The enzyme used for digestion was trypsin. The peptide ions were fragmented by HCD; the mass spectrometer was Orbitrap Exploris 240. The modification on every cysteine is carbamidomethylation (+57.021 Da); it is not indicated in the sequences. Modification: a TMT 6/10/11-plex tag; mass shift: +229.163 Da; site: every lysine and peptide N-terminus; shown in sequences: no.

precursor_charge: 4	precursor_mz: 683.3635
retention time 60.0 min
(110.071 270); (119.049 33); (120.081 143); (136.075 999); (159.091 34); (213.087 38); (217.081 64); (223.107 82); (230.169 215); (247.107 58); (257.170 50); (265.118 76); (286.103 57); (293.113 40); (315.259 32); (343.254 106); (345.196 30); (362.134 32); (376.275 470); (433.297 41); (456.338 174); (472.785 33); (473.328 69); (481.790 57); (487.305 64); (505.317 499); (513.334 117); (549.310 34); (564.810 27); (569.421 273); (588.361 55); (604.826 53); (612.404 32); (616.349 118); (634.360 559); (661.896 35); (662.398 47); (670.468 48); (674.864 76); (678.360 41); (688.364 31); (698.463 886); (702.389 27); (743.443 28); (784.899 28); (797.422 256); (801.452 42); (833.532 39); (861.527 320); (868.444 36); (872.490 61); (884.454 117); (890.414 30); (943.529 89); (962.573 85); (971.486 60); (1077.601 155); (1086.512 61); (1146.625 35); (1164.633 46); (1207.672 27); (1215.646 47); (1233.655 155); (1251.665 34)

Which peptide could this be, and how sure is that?
1. ELETVAAHQFPDVSFSMVHK (confident)

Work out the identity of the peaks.
immonium H = 110.071, immonium F = 120.081, cleaved tag = 230.169, y2^2+ = 257.170, y1 = 376.275, y2 = 513.334, b9^2+ = 604.826, y3 = 612.404, b10^2+ = 678.360, y10^2+ = 688.364, b4 = 702.389, y4 = 743.443, b5 = 801.452, b14-H2O^2+ = 868.444, b6 = 872.490, b7 = 943.529, y8-NH3 = 1146.625
Looks chimeric with: LLLEYTDSSYEEK, 3+, precursor 683.37. Ions: b2 = 456.338, y2 = 505.317, b3 = 569.421, y3 = 634.360, b4 = 698.463, y4 = 797.422, b5 = 861.527, y5 = 884.454, b6 = 962.573, y6 = 971.486, b7 = 1077.601, y7 = 1086.512, b8 = 1164.633, b9 = 1251.665